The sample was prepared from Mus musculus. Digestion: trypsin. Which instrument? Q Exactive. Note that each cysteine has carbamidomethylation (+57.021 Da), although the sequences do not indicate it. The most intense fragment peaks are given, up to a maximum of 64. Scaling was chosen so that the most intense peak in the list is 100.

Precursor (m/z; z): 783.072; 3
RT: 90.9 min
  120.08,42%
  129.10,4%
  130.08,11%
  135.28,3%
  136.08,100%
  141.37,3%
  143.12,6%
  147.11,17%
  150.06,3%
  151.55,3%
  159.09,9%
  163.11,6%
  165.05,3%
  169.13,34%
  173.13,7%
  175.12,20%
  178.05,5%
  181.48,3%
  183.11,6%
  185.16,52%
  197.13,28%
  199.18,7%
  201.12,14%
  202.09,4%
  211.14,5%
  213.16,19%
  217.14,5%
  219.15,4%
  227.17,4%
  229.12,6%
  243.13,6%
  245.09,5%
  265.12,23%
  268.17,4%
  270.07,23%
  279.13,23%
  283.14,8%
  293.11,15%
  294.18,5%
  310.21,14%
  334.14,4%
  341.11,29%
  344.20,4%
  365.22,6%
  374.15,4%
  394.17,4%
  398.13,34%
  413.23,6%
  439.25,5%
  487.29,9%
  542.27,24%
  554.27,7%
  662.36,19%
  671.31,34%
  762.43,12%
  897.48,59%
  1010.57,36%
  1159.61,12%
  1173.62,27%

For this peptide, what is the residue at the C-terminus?
Arginine, symbol R.

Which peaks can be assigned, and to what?
y1 +R (175.12), y3 +HT (413.23), y4 +E (542.27), y5 +E (671.31), y7 +II (897.48), y8 +L (1010.57), y9 +Y (1173.62), b2 +VI (213.16), b3 +P (310.21), a2 (185.16), int. PV-CO (169.13), int. PV (197.13), int. LI-CO (199.18), int. IP (211.14), int. LI (227.17), int. LE (243.13), immonium Y (136.08)

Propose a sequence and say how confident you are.
VIPVLEDNYMYLIIEEHTR
Confidence in the match: near certain

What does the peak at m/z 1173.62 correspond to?
The ion at m/z 1173.62 is y9, corresponding to the last 9 residues (YLIIEEHTR), charge 1+.

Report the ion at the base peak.
mz=136.08; ion=immonium Y; description=the immonium ion of tyrosine